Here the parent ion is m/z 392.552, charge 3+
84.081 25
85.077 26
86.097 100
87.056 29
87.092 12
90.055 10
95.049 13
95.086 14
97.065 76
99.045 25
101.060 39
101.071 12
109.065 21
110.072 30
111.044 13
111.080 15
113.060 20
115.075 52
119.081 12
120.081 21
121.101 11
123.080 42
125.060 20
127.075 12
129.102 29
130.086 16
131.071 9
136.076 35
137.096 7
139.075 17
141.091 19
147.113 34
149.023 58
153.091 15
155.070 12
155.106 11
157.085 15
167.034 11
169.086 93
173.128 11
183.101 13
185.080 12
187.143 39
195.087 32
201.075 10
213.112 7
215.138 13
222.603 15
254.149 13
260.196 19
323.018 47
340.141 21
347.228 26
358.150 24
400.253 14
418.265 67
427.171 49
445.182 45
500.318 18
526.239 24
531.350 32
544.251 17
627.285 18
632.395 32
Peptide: HGYSVTIASIK
Reliability: 99%
Intensity explained: 42% | Bond coverage: 9 of 10 | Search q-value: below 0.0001 | Observed mass: 1174.634 Da | Order not shown by the fragments: H1-G2
Fragment annotation: Imm-K-NH3 = 84.081 | Imm-L/I = 86.097 | Imm-H = 110.072 | y1-H2O = 129.102 | y1-NH3 = 130.086 | Imm-Y = 136.076 | y1 = 147.113 | b2 = 195.087 | y2 = 260.196 | b3-H2O = 340.141 | y3 = 347.228 | b3 = 358.150 | y4-H2O = 400.253 | y4 = 418.265 | b4-H2O = 427.171 | b4 = 445.182 | b5-H2O = 526.239 | y5 = 531.350 | b5 = 544.251 | b6-H2O = 627.285 | y6 = 632.395

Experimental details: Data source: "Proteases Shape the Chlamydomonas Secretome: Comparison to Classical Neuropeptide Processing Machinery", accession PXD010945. The sample was obtained from Chlamydomonas reinhardtii. Conditions of this sample: material: soluble secretome of mating gametes; extract: SDS-PAGE gel slice, tryptic digest. Digest: trypsin. The mass spectrometer was Orbitrap Fusion.